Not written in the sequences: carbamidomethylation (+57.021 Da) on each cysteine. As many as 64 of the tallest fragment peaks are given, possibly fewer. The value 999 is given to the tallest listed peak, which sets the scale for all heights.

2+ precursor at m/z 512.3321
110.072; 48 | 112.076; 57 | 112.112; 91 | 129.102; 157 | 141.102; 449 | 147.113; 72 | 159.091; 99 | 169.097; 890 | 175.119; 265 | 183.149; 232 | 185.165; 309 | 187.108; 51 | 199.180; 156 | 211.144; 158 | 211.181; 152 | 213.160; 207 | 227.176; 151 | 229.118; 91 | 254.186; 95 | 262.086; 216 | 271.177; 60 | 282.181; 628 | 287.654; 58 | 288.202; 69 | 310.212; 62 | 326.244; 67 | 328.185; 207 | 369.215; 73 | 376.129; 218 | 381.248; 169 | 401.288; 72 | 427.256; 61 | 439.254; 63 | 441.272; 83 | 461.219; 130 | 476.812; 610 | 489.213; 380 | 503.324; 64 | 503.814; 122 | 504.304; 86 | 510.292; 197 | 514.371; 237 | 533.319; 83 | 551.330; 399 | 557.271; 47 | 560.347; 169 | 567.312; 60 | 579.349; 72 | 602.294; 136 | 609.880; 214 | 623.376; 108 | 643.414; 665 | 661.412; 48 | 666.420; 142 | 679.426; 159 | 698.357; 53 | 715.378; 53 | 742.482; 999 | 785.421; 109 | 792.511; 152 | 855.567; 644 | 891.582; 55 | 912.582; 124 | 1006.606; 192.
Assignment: LAPVELLLR
Confidence in the match: almost certain
PTMs: none
Precursor mass error: +0.8 ppm
Intensity explained: 31%
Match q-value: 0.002
Measured neutral mass: 1022.650 Da
Peptide ends: one end was not made by the enzyme
Order not fixed by the main ion series: L1-P3
Labelled peaks:
175.119: y1
288.202: y2
401.288: y3
514.371: y4
643.414: y5
742.482: y6
282.181: b3
381.248: b4
510.292: b5
623.376: b6
271.177: y2-NH3
254.186: a3
503.324: precursor-H2O++
503.814: precursor-NH3++
439.254: int. PVEL

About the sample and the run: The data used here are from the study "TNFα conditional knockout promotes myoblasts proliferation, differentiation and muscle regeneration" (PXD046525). The biological source of the sample is Mus musculus. The sample: material: primary myoblasts; genotype: floxed control (Tnf flox); time: 2 days differentiation; extract: nuclear protein fraction. The proteins underwent trypsin digestion. The peptide ions were fragmented by HCD; the mass spectrometer was Orbitrap Exploris 480.